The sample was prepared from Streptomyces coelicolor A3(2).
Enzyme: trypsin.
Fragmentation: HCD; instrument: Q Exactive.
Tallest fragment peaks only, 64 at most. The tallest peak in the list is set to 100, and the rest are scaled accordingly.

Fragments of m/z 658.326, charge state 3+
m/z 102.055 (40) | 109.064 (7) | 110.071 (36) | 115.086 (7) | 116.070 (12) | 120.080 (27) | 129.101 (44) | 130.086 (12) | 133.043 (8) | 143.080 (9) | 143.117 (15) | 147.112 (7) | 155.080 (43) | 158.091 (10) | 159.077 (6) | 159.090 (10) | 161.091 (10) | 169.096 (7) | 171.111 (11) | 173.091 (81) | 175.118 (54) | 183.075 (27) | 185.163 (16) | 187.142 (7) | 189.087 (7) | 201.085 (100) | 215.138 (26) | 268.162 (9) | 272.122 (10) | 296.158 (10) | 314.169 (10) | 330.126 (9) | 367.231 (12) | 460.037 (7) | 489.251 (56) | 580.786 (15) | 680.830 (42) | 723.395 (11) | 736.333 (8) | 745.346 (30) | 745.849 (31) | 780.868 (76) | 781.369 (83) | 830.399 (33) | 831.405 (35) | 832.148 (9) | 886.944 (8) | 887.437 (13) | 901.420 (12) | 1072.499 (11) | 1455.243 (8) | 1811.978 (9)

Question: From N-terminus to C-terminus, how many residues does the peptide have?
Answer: It has 17 residues.

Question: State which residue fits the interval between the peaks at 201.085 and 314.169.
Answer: The step is 113.084; leucine or isoleucine (L/I) has residue mass 113.084 and matches it.

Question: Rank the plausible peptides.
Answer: EALVAEAEELARSDQWR (0.99)

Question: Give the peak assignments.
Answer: 175.118 is y(1), 489.251 is y(3), 580.786 is y(9)++, 680.830 is y(11)++, 745.346 is y(12)++, 780.868 is y(13)++, 830.399 is y(14)++, 886.944 is y(15)++, 201.085 is b(2), 314.169 is b(3), 158.091 is y(1)-NH3, 901.420 is y(7)-NH3, 183.075 is b(2)-H2O, 296.158 is b(3)-H2O, 102.055 is a(1), 173.091 is a(2), 143.117 is int(VA-CO), 171.111 is int(VA), 272.122 is int(AEA), 330.126 is int(EAE), 159.090 is W immonium, 745.849 is y(12)++ isotope, 781.369 is y(13)++ isotope

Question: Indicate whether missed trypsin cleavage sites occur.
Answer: No cut occurred after R12, so the count is 1.

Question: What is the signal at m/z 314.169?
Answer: Ion: b(3). m/z: 314.169. Corresponds to the first 3 residues (EAL), charge 1+.

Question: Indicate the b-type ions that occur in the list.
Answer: b2 and b3.

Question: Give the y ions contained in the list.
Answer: y1, y3, y9, y11, y12, y13, y14 and y15.